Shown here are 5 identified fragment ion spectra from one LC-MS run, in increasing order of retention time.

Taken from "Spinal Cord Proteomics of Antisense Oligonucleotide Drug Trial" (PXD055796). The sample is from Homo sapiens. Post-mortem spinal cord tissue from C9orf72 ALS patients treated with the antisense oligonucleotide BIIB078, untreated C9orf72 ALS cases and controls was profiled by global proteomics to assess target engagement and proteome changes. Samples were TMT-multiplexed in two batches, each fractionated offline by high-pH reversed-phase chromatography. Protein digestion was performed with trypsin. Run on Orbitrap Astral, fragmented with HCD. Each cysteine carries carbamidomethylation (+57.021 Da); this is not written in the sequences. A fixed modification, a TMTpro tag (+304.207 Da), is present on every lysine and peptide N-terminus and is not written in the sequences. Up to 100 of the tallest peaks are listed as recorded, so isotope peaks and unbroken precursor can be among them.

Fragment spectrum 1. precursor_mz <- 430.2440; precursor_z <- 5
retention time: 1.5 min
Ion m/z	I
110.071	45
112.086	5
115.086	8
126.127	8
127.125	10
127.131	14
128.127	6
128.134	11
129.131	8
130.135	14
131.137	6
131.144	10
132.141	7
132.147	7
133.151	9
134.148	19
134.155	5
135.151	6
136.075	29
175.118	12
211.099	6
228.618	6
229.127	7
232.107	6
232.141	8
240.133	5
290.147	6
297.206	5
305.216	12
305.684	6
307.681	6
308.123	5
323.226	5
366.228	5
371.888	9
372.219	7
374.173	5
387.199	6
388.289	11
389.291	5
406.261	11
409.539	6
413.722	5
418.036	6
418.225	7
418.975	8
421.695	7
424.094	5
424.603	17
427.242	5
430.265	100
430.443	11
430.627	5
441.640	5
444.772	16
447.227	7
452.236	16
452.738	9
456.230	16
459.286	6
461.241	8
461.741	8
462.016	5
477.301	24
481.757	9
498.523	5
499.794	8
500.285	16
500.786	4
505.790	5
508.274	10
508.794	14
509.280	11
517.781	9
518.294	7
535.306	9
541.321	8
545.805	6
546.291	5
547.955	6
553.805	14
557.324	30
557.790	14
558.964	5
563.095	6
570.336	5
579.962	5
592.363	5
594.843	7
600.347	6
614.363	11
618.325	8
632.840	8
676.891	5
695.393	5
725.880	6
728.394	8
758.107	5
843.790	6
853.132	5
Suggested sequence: TAHYGSLPQKSHGR - 99%
Molecular formula: C82[13C]14H153N25[15N]4O26
Error: -2.6 ppm
Share of listed intensity explained: 50%
Cleavages seen: 10 of 13
Protein: Myelin basic protein (MBP, P02686)
Location: 200-213
Precursor neutral mass: 2146.184 Da
Peak assignments:
| m/z | ion |
|---|---|
| 175.118 | y1 |
| 232.141 | y2 |
| 456.230 | y4 |
| 228.618 | y4++ |
| 444.772 | y5++ |
| 508.794 | y6++ |
| 557.324 | y7++ |
| 371.888 | y7+++ |
| 406.261 | b1 |
| 477.301 | b2 |
| 614.363 | b3 |
| 307.681 | b3++ |
| 461.241 | b6++ |
| 517.781 | b7++ |
| 499.794 | y6-H2O++ |
| 500.285 | y6-NH3++ |
| 676.891 | y10-H2O++ |
| 459.286 | b2-H2O |
| 452.236 | b6-H2O++ |
| 308.123 | YGS internal |
| 110.071 | immonium H |
| 112.086 | immonium R-NH3 |
| 136.075 | immonium Y |
| 305.216 | tag ion |
| 126.127 | reporter |
| 127.125 | reporter |
| 127.131 | reporter |
| 128.127 | reporter |
| 128.134 | reporter |
| 129.131 | reporter |
| 130.135 | reporter |
| 131.137 | reporter |
| 131.144 | reporter |
| 132.141 | reporter |
| 132.147 | reporter |
| 133.151 | reporter |
| 134.148 | reporter |
| 134.155 | reporter |
| 135.151 | reporter |
| 452.738 | b6-H2O++ M+1 |
| 461.741 | b6++ M+1 |
| 500.786 | y6-NH3++ M+1 |

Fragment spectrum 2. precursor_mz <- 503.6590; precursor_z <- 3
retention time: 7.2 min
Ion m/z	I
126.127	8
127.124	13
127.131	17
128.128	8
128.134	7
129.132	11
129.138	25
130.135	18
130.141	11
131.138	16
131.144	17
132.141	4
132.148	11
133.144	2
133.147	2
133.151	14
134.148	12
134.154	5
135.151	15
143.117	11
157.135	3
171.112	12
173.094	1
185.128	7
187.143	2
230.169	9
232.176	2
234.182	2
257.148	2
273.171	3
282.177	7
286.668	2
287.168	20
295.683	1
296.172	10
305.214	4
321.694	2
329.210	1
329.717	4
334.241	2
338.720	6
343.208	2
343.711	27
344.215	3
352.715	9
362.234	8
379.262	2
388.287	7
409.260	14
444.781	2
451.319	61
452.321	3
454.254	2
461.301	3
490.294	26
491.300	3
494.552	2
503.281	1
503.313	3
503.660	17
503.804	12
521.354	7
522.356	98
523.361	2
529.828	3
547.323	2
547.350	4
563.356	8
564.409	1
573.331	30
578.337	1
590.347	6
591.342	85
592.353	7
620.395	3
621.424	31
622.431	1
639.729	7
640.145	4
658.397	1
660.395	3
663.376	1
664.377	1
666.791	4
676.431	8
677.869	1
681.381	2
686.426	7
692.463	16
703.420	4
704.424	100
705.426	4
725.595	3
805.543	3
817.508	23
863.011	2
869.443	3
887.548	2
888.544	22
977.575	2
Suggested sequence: GQTLLAVAK - 99%
Molecular formula: C56[13C]14H123N13[15N]4O18
Error: -2.1 ppm
Share of listed intensity explained: 76%
Cleavages seen: 8 of 8
Protein: Leucine-rich alpha-2-glycoprotein (LRG1, P02750)
Location: 337-345
Precursor neutral mass: 1507.955 Da
Peak assignments:
| m/z | ion |
|---|---|
| 451.319 | y1 |
| 522.356 | y2 |
| 621.424 | y3 |
| 692.463 | y4 |
| 805.543 | y5 |
| 362.234 | b1 |
| 490.294 | b2 |
| 591.342 | b3 |
| 704.424 | b4 |
| 817.508 | b5 |
| 888.544 | b6 |
| 573.331 | b3-H2O |
| 334.241 | a1 |
| 676.431 | a4 |
| 503.660 | prec+++ |
| 143.117 | AV-CO internal |
| 157.135 | LA-CO internal |
| 171.112 | AV internal |
| 185.128 | LA internal |
| 305.214 | tag ion |
| 126.127 | reporter |
| 127.124 | reporter |
| 127.131 | reporter |
| 128.128 | reporter |
| 128.134 | reporter |
| 129.132 | reporter |
| 129.138 | reporter |
| 130.135 | reporter |
| 130.141 | reporter |
| 131.138 | reporter |
| 131.144 | reporter |
| 132.141 | reporter |
| 132.148 | reporter |
| 133.144 | reporter |
| 133.147 | reporter |
| 133.151 | reporter |
| 134.148 | reporter |
| 134.154 | reporter |
| 135.151 | reporter |
| 452.321 | y1 M+1 |
| 491.300 | b2 M+1 |
| 523.361 | y2 M+1 |
| 622.431 | y3 M+1 |
| 705.426 | b4 M+1 |

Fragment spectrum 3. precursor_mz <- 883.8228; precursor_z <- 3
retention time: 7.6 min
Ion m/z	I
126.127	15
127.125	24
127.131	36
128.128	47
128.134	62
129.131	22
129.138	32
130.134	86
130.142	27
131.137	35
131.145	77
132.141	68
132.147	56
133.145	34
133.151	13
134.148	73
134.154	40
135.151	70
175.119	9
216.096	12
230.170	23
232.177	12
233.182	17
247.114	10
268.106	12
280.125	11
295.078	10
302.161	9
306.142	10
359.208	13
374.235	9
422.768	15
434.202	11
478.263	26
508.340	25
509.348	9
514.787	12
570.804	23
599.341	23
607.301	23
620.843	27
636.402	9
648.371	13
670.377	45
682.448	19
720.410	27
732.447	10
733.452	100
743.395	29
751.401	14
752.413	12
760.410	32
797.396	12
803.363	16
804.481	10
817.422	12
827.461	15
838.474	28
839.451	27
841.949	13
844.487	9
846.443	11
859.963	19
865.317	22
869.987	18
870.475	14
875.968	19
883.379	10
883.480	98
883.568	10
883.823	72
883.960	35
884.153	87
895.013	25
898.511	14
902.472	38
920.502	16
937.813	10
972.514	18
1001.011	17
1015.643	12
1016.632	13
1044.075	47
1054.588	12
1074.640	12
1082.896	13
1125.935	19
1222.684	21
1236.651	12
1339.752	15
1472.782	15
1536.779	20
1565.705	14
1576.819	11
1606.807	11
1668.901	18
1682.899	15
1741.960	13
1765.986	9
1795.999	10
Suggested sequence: KDCEVVM[+15.9949]M[+15.9949]IGLPGAGK - 99%
Molecular formula: C96[13C]21H200N22[15N]6O33S3
Error: -2.1 ppm
Share of listed intensity explained: 52%
Cleavages seen: 7 of 15
Protein: Heterogeneous nuclear ribonucleoprotein U (HNRNPU, Q00839)
Location: 495-510
Precursor neutral mass: 2648.447 Da
Peak assignments:
| m/z | ion |
|---|---|
| 508.340 | y2 |
| 636.402 | y4 |
| 733.452 | y5 |
| 1016.632 | y8 |
| 620.843 | b5++ |
| 1339.752 | b6 |
| 670.377 | b6++ |
| 817.422 | b8++ |
| 902.472 | b10++ |
| 1222.684 | b5-H2O |
| 1682.899 | b9-CH4SO |
| 883.823 | prec+++ |
| 126.127 | reporter |
| 127.125 | reporter |
| 127.131 | reporter |
| 128.128 | reporter |
| 128.134 | reporter |
| 129.131 | reporter |
| 129.138 | reporter |
| 130.134 | reporter |
| 130.142 | reporter |
| 131.137 | reporter |
| 131.145 | reporter |
| 132.141 | reporter |
| 132.147 | reporter |
| 133.145 | reporter |
| 133.151 | reporter |
| 134.148 | reporter |
| 134.154 | reporter |
| 135.151 | reporter |
| 884.153 | prec+++ M+1 |

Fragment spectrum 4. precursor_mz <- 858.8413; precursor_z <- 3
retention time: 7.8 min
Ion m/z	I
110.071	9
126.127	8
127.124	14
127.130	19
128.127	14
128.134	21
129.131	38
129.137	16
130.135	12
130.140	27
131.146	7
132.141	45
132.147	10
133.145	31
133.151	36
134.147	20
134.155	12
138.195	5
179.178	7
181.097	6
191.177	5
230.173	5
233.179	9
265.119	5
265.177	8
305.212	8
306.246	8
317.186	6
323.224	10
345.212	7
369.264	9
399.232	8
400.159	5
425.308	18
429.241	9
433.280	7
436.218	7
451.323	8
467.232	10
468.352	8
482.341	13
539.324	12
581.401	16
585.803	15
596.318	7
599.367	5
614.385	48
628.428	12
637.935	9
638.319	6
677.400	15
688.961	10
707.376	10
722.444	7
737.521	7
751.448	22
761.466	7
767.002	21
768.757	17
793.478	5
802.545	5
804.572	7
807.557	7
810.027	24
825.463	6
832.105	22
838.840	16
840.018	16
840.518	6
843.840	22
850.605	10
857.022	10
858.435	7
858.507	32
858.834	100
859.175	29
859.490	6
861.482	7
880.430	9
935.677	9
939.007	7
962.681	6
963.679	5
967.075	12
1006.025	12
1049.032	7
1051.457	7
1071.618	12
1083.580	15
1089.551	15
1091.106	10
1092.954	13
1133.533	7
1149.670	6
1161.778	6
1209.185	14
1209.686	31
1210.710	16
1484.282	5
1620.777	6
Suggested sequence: KIIPTLEEYQHYK - 99%
Molecular formula: C102[13C]21H195N21[15N]6O31
Error: -0.7 ppm
Share of listed intensity explained: 38%
Cleavages seen: 8 of 12
Protein: Isoform 3 of Heterogeneous nuclear ribonucleoprotein K (HNRNPK, P61978-3)
Location: 103-115
Precursor neutral mass: 2573.502 Da
Peak assignments:
| m/z | ion |
|---|---|
| 451.323 | y1 |
| 614.385 | y2 |
| 751.448 | y3 |
| 707.376 | y8++ |
| 737.521 | b1 |
| 369.264 | b1++ |
| 850.605 | b2 |
| 482.341 | b3++ |
| 1161.778 | b5 |
| 581.401 | b5++ |
| 637.935 | b6++ |
| 840.018 | b9-NH3++ |
| 110.071 | immonium H |
| 126.127 | reporter |
| 127.124 | reporter |
| 127.130 | reporter |
| 128.127 | reporter |
| 128.134 | reporter |
| 129.131 | reporter |
| 129.137 | reporter |
| 130.135 | reporter |
| 130.140 | reporter |
| 131.146 | reporter |
| 132.141 | reporter |
| 132.147 | reporter |
| 133.145 | reporter |
| 133.151 | reporter |
| 134.147 | reporter |
| 134.155 | reporter |
| 840.518 | b9-NH3++ M+1 |

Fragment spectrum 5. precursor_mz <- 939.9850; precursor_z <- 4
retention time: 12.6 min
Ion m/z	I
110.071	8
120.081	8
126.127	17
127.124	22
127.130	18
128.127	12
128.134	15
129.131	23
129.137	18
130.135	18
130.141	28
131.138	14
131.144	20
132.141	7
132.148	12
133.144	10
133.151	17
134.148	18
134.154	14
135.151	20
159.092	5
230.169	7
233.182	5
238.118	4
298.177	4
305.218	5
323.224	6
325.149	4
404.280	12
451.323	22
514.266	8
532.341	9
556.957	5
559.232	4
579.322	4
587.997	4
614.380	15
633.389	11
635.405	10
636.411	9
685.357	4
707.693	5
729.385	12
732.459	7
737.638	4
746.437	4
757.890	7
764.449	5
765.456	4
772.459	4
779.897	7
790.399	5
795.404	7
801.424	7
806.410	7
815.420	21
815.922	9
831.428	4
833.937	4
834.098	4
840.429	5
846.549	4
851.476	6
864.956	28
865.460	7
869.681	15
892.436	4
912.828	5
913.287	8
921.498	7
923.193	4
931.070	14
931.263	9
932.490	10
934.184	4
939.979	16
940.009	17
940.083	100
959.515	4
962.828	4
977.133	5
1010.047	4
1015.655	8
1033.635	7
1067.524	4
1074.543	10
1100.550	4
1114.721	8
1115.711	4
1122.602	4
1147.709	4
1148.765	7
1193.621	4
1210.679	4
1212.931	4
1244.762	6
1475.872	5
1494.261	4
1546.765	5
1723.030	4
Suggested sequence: RPEFFTFGGNTAVLTPLSPSASENCSAYK - 90%
Molecular formula: C156[13C]14H260N38[15N]4O51S
Error: -0.1 ppm
Share of listed intensity explained: 47%
Cleavages seen: 9 of 28
Protein: Trafficking protein particle complex subunit 8 (TRAPPC8, Q9Y2L5)
Location: 954-982
Precursor neutral mass: 3755.911 Da
Peak assignments:
| m/z | ion |
|---|---|
| 451.323 | y1 |
| 614.380 | y2 |
| 772.459 | y4 |
| 932.490 | y5 |
| 729.385 | b10++ |
| 779.897 | b11++ |
| 815.420 | b12++ |
| 864.956 | b13++ |
| 921.498 | b14++ |
| 806.410 | b12-H2O++ |
| 298.177 | PLS internal |
| 120.081 | immonium F |
| 126.127 | reporter |
| 127.124 | reporter |
| 127.130 | reporter |
| 128.127 | reporter |
| 128.134 | reporter |
| 129.131 | reporter |
| 129.137 | reporter |
| 130.135 | reporter |
| 130.141 | reporter |
| 131.138 | reporter |
| 131.144 | reporter |
| 132.141 | reporter |
| 132.148 | reporter |
| 133.144 | reporter |
| 133.151 | reporter |
| 134.148 | reporter |
| 134.154 | reporter |
| 135.151 | reporter |
| 815.922 | b12++ M+1 |
| 865.460 | b13++ M+1 |